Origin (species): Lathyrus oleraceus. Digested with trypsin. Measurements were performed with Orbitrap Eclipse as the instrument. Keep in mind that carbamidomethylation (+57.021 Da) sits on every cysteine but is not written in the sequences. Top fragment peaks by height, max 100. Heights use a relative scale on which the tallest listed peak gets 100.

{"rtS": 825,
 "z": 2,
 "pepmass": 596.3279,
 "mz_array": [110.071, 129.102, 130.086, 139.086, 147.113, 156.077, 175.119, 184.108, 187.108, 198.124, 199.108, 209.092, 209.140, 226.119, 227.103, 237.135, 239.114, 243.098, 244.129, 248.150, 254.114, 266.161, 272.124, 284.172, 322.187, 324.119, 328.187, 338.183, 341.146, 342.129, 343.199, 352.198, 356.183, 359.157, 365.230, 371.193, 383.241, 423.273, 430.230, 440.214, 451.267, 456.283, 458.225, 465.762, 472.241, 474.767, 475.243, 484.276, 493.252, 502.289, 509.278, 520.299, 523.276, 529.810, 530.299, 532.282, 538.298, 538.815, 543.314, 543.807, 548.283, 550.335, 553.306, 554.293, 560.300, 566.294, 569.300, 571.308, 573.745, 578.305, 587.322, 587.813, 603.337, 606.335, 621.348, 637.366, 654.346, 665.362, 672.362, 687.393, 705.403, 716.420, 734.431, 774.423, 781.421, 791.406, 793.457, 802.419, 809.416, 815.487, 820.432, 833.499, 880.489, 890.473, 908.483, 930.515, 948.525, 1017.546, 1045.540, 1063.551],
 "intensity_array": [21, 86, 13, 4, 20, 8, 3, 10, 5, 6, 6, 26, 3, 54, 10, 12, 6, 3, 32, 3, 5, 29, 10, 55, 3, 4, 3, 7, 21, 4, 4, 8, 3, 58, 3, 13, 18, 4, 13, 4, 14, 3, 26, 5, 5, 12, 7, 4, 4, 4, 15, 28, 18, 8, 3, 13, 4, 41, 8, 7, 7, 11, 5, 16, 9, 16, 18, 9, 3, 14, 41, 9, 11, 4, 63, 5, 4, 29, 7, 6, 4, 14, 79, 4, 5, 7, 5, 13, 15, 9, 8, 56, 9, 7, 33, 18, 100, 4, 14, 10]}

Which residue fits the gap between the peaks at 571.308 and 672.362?
A gap of 101.054 fits threonine (T), residue mass 101.048.

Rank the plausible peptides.
DKDVLTHVHK
Chance of being right: 99%

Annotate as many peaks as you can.
948.525 -> y8 | 129.102 -> y1-H2O | 734.431 -> y6 | 621.348 -> y5 | 359.157 -> b3 | 833.499 -> y7 | 284.172 -> y2 | 226.119 -> b2-H2O | 587.322 -> parent-H2O²⁺ | 538.815 -> y9²⁺ | 908.483 -> b8 | 244.129 -> b2 | 266.161 -> y2-H2O | 520.299 -> y4 | 458.225 -> b4 | 110.071 -> immonium H | 341.146 -> b3-H2O | 147.113 -> y1 | 383.241 -> y3 | 523.276 -> b9²⁺ | 930.515 -> y8-H2O | 809.416 -> b7 | 451.267 -> internal VLTH | 716.420 -> y6-H2O | 1045.540 -> b9 | 430.230 -> a4 | 130.086 -> y1-NH3 | 474.767 -> y8²⁺ | 237.135 -> internal HV | 603.337 -> y5-H2O | 227.103 -> b2-NH3 | 587.813 -> parent-NH3²⁺ | 880.489 -> a8 | 571.308 -> b5 | 815.487 -> y7-H2O | 352.198 -> internal LTH | 529.810 -> y9-H2O²⁺ | 543.314 -> a5 | 338.183 -> internal THV | 890.473 -> b8-H2O | 672.362 -> b6 | 475.243 -> internal THVH | 791.406 -> b7-H2O | 239.114 -> internal TH | 465.762 -> y8-H2O²⁺ | 781.421 -> a7 | 502.289 -> y4-H2O | 654.346 -> b6-H2O | 342.129 -> b3-NH3 | 1017.546 -> a9 | 440.214 -> b4-H2O | 343.199 -> internal KDV | 456.283 -> internal KDVL | 209.140 -> internal HV-CO | 365.230 -> y3-H2O | 530.299 -> y9-NH3²⁺ | 328.187 -> internal DVL